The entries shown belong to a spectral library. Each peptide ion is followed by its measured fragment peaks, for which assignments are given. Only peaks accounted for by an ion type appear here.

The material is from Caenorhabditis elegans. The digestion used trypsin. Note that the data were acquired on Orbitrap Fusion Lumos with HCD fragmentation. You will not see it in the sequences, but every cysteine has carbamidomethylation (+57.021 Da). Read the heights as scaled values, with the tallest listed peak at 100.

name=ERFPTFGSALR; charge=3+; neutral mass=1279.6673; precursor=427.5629
1) m/z=120.081 abundance=59 annotation=immonium F
2) m/z=175.120 abundance=28 annotation=y1
3) m/z=269.125 abundance=25 annotation=b2-NH3
4) m/z=286.152 abundance=17 annotation=b2
5) m/z=288.205 abundance=14 annotation=y2
6) m/z=405.226 abundance=13 annotation=a3
7) m/z=415.210 abundance=24 annotation=b3-H2O
8) m/z=433.223 abundance=50 annotation=b3
9) m/z=446.275 abundance=24 annotation=y4
10) m/z=503.297 abundance=100 annotation=y5
11) m/z=603.331 abundance=15 annotation=a5
12) m/z=613.313 abundance=41 annotation=b5-H2O
13) m/z=631.322 abundance=36 annotation=b5
14) m/z=650.365 abundance=42 annotation=y6
Estimated probability: 0.99

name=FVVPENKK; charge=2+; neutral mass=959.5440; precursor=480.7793
1) m/z=120.081 abundance=18 annotation=immonium F
2) m/z=129.103 abundance=7 annotation=y1-H2O
3) m/z=130.087 abundance=4 annotation=y1-NH3
4) m/z=147.113 abundance=8 annotation=y1
5) m/z=219.150 abundance=80 annotation=a2
6) m/z=243.146 abundance=6 annotation=int(NK)
7) m/z=247.145 abundance=73 annotation=b2
8) m/z=275.211 abundance=3 annotation=y2
9) m/z=299.174 abundance=3 annotation=y5-H2O^2
10) m/z=308.178 abundance=13 annotation=y5^2
11) m/z=326.174 abundance=2 annotation=int(VPE)
12) m/z=341.148 abundance=7 annotation=int(PEN)
13) m/z=346.214 abundance=3 annotation=b3
14) m/z=357.712 abundance=10 annotation=y6^2
15) m/z=389.253 abundance=8 annotation=y3
16) m/z=469.242 abundance=14 annotation=int(PENK)
17) m/z=518.291 abundance=4 annotation=y4
18) m/z=597.337 abundance=5 annotation=y5-H2O
19) m/z=615.349 abundance=100 annotation=y5
20) m/z=696.403 abundance=6 annotation=y6-H2O
21) m/z=697.398 abundance=3 annotation=y6-NH3
22) m/z=714.417 abundance=56 annotation=y6
23) m/z=813.487 abundance=7 annotation=y7
Estimated probability: 0.99

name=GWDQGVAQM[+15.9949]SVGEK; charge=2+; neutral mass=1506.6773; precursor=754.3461
1) m/z=129.103 abundance=6 annotation=y1-H2O
2) m/z=147.114 abundance=13 annotation=y1
3) m/z=159.093 abundance=14 annotation=immonium W
4) m/z=216.114 abundance=65 annotation=a2
5) m/z=244.109 abundance=79 annotation=b2
6) m/z=301.116 abundance=25 annotation=int(DQG)
7) m/z=333.178 abundance=41 annotation=y3
8) m/z=359.138 abundance=36 annotation=b3
9) m/z=432.247 abundance=11 annotation=y4
10) m/z=519.280 abundance=21 annotation=y5
11) m/z=544.214 abundance=8 annotation=b5
12) m/z=602.316 abundance=20 annotation=y6-CH4SO
13) m/z=666.320 abundance=20 annotation=y6
14) m/z=730.376 abundance=10 annotation=y7-CH4SO
15) m/z=776.359 abundance=8 annotation=y7-H2O
16) m/z=777.351 abundance=12 annotation=y7-NH3
17) m/z=794.371 abundance=21 annotation=y7
18) m/z=801.413 abundance=65 annotation=y8-CH4SO
19) m/z=865.412 abundance=100 annotation=y8
20) m/z=900.478 abundance=19 annotation=y9-CH4SO
21) m/z=957.504 abundance=38 annotation=y10-CH4SO
22) m/z=964.483 abundance=24 annotation=y9
23) m/z=1021.503 abundance=58 annotation=y10
24) m/z=1132.532 abundance=13 annotation=y11-NH3
25) m/z=1149.575 abundance=9 annotation=y11
26) m/z=1200.588 abundance=13 annotation=y12-CH4SO
27) m/z=1264.588 abundance=25 annotation=y12
28) m/z=1265.590 abundance=26 annotation=y12 13C
Estimated probability: 0.99